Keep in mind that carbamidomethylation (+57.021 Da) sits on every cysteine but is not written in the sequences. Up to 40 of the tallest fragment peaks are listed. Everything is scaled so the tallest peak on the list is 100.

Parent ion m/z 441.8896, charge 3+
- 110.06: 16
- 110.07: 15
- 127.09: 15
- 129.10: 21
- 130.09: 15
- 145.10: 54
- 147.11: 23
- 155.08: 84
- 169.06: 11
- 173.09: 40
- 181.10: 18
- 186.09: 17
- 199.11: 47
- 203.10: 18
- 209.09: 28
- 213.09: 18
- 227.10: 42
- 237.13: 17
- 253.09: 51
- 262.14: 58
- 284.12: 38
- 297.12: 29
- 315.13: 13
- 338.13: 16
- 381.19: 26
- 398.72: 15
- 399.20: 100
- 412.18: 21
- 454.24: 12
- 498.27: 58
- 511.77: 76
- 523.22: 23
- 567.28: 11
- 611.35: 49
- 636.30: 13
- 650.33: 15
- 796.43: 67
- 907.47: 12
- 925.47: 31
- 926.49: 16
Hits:
- ATEPQ[+0.9840]GQLVHDK (confidence 0.99)
Modified residues: deamidation on Q5
Mass error: +0.2 ppm
Matched intensity: 82%
Cleavages seen: 8 of 11
Measured neutral mass: 1322.647 Da
Stretches of unproven order: A1-T2, P4-Q5, G6-Q7
Peak identities: [(110.07, "Imm-H"), (129.10, "y_1-H2O"), (130.09, "y_1-NH3"), (145.10, "a_2"), (147.11, "y_1"), (155.08, "b_2-H2O"), (173.09, "b_2"), (186.09, "internal-GQ"), (199.11, "internal-EP-CO"), (209.09, "internal-EP-H2O"), (227.10, "internal-EP"), (237.13, "internal-VH"), (253.09, "internal-HD"), (262.14, "y_2"), (284.12, "b_3-H2O"), (315.13, "internal-Q[+0.9840]GQ"), (381.19, "y_3-H2O"), (398.72, "y_7 2+"), (399.20, "y_3"), (412.18, "internal-PQ[+0.9840]GQ"), (454.24, "y_8-H2O 2+"), (498.27, "y_4"), (511.77, "y_9 2+"), (567.28, "y_10-H2O 2+"), (611.35, "y_5"), (796.43, "y_7"), (925.47, "b_9")]

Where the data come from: Taxonomy: Homo sapiens. Fragmentation type: HCD.